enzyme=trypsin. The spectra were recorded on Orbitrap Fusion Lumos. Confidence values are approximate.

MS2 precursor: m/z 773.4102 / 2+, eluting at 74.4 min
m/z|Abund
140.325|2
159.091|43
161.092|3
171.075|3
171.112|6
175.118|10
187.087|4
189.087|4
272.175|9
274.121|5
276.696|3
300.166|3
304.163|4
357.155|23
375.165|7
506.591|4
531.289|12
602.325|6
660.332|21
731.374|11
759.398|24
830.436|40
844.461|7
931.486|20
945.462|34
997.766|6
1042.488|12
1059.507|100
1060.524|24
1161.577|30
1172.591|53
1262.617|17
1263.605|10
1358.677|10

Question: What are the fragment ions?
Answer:
y1: 175.118
y2: 304.163
y5: 602.325
y6: 731.374
y7: 844.461
y8: 931.486
y9: 1060.524
y10: 1161.577
y11: 1262.617
b2: 171.112
y12-NH3: 1358.677

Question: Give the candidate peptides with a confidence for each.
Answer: GILTTESIEQAVER
Match confidence: 98%
Also possible: none close

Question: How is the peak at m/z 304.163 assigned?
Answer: m/z 304.163 is identified as y2, representing the last 2 residues (ER), charge 1+.

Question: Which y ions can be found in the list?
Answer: y1, y2, y5, y6, y7, y8, y9, y10 and y11.

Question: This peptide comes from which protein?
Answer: 6,7-dimethyl-8-ribityllumazine synthase (ribH, P0C600), residues 113 to 126.

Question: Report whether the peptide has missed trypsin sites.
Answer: No missed cleavages.